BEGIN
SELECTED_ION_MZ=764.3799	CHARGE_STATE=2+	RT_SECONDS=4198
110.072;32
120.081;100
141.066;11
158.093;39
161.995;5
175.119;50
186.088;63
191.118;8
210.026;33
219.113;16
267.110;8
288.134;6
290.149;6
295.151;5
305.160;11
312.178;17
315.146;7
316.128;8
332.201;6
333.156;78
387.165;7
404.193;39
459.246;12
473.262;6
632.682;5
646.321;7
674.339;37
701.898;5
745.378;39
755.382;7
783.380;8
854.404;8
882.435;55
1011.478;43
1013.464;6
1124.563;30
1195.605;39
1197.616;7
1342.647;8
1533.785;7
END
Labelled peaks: 175.119 [y1+], 312.178 [y2+], 459.246 [y3+], 674.339 [y5+], 745.378 [y6+], 882.435 [y7+], 1011.478 [y8+], 1124.563 [y9+], 1195.605 [y10+], 186.088 [b2+], 333.156 [b3+], 404.193 [b4+], 646.321 [b6+], 783.380 [b7+], 295.151 [y2-NH3+], 315.146 [b3-H2O+], 316.128 [b3-NH3+], 387.165 [b4-NH3+], 158.093 [a2+], 305.160 [a3+], 755.382 [a7+], 191.118 [int. AF-CO], 219.113 [int. AF], 267.110 [int. EH], 290.149 [int. AFA], 110.072 [H immonium], 120.081 [F immonium]
First choice: NAFALEHASQFHR (99%)
Mods: none | Chemical formula: C68H98N22O19 | Theoretical neutral mass: 1526.7379 Da | Precursor mass error: +4.8 ppm | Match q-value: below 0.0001 | Protein match: Uncharacterized protein (LtaPh_1612200, A0A640KCQ4) | Taxon: Leishmania tarentolae

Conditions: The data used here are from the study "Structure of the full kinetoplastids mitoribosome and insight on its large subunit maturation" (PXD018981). Organisms in this study: Leishmania tarentolae and Trypanosoma cruzi cruzi. The protein sample was treated with trypsin for digestion. Spectrometer: Q Exactive.